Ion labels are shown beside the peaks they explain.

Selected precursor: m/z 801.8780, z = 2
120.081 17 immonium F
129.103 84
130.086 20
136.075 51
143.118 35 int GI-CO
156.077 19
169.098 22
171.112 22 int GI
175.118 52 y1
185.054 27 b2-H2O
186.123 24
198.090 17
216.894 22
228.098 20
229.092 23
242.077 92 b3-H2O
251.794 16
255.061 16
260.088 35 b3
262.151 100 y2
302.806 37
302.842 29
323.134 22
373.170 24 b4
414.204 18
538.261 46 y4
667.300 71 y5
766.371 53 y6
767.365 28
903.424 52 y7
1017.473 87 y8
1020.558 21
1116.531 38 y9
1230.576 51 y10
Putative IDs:
1. DSGINVNHVEFESR (prob. 99%)
Modifications: none | Elemental formula: C67H103N21O25 | Theoretical neutral mass: 1601.7434 Da | Cleavages seen: 10 of 13 | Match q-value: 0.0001 | Source protein: Alkaline protease 1 (alp1, P28296) | Observed mass: 1601.741 Da

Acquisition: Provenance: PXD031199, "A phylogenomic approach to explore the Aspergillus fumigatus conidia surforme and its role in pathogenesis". Recorded for this sample: material: conidial surface peptides (trypsin shaving); medium: potato dextrose agar. The protein sample was treated with trypsin for digestion. What were the spectra measured on? Q Exactive HF.